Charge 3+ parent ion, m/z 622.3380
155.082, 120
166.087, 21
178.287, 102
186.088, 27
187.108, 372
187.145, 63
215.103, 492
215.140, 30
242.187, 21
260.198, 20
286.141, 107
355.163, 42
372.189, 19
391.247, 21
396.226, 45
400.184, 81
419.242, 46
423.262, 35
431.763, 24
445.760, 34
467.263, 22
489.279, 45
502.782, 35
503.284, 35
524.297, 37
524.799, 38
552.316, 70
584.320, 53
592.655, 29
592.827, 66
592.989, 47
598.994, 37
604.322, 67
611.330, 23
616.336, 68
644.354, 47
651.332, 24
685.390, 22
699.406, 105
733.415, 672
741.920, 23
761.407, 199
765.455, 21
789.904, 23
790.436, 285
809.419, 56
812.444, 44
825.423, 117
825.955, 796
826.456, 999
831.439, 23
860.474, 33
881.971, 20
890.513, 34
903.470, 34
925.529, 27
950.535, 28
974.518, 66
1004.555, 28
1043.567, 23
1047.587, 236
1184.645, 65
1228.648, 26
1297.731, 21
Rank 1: AE[+14.0157]ANPALHPGQSAAIYLK
Probability: 90%
Mods: methylation on E2; Chemical formula: C84H133N23O25; Backbone bonds with an ion: 10 of 17; Order not shown by the fragments: A1-E2, P5-A6, G10-Q11, S12-I15, L17-K18
Assigned peaks: 260.198 (y2 +LK), 423.262 (y3 +Y), 765.455 (y7), 950.535 (y9 +GQ), 1047.587 (y10 +P), 524.297 (y10++), 1184.645 (y11 +H), 592.827 (y11++), 1297.731 (y12 +L), 733.415 (y14++ +PA), 790.436 (y15++ +N), 825.955 (y16++ +A), 215.103 (b2 +AE[+14.0157]), 286.141 (b3 +A), 400.184 (b4 +N), 242.187 (y2-H2O), 584.320 (y11-NH3++), 187.108 (a2), 372.189 (a4), 616.336 (precursor-H2O+++), 155.082 (PG internal), 186.088 (AN internal), 396.226 (NPAL internal), 419.242 (PALH internal), 524.799 (y10++ iso1), 826.456 (y16++ iso1)

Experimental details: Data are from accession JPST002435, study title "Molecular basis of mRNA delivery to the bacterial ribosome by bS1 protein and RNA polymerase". Source organism: Escherichia coli. Protease used: trypsin. Fragment spectra were generated by HCD and measured on Orbitrap Fusion Lumos.